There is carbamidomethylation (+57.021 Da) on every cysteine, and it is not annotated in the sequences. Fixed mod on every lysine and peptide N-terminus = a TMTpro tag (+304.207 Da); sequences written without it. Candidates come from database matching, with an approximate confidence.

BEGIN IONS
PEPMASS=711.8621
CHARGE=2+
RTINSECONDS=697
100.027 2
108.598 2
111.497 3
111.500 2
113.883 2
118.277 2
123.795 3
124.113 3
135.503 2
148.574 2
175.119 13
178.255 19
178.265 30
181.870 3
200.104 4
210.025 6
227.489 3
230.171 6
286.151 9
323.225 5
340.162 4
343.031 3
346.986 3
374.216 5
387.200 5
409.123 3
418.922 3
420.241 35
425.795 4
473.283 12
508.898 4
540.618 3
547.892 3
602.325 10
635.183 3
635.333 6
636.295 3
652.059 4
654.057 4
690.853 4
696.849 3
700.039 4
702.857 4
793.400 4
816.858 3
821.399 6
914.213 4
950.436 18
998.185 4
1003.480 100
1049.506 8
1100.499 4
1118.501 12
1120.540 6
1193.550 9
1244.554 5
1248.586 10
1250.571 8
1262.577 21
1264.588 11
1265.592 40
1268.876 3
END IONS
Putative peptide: N[Deamidated]SQGEEVAQR, probability 0.99
Modifications: deamidation on N1; Share of listed intensity explained: 46%; Protein: Lamin-B1 (Lmnb1, P14733); Location: 534-543; Protein's organism: Mus musculus; Observed mass: 1421.710 Da
Interpreted peaks: 175.119 (y1); 374.216 (y3); 473.283 (y4); 602.325 (y5); 1003.480 (y9); 420.241 (b1); 635.333 (b3); 821.399 (b5); 950.436 (b6); 1049.506 (b7); 1120.540 (b8); 286.151 (y2-NH3); 793.400 (a5); 702.857 (precursor-H2O++); 200.104 (internal AQ)

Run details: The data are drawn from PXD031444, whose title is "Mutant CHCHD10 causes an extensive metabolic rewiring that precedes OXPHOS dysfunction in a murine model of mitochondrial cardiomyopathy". The analysed material came from Mus musculus. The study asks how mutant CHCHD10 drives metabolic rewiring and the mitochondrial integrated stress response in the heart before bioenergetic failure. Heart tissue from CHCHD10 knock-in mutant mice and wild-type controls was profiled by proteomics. The sample: material: heart. Proteins were subjected to digestion with trypsin. Setup: Orbitrap Fusion Lumos, HCD.